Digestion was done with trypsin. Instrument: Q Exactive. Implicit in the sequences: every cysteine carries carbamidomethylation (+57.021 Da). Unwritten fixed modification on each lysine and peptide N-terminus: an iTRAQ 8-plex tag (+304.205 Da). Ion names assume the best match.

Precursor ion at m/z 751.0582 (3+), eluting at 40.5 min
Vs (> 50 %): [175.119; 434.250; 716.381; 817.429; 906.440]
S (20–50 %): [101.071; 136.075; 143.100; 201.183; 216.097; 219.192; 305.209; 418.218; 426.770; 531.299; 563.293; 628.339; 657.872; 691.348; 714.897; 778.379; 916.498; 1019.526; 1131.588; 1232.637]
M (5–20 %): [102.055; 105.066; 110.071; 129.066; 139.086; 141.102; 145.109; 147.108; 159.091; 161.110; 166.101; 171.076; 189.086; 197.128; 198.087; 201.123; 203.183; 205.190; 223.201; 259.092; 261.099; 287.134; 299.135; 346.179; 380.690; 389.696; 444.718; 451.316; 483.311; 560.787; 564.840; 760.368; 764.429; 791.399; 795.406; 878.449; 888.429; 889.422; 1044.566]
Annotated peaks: 175.119 = y1; 418.218 = y3; 531.299 = y4; 716.381 = y6; 817.429 = y7; 916.498 = y8; 1044.566 = y9; 1131.588 = y10; 1232.637 = y11; 434.250 = b1; 563.293 = b2; 691.348 = b3; 778.379 = b4; 906.440 = b5; 1019.526 = b6; 760.368 = b4-H2O; 888.429 = b5-H2O; 889.422 = b5-NH3; 878.449 = a5; 171.076 = int. TS-H2O; 189.086 = int. TS; 198.087 = int. QS-H2O; 201.123 = int. VT; 216.097 = int. QS; 287.134 = int. TGQ; 101.071 = imm(Q); 102.055 = imm(E); 159.091 = imm(W)
Match: EEQSQITSQVTGQIGWR (prob. 0.99)
Modified residues: only the fixed ones
Theoretical neutral mass: 2250.1547 Da
Mass error: -0.9 ppm
Bonds covered: 14 of 16
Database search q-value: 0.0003
Order taken from the database: G12-Q13, G15-W16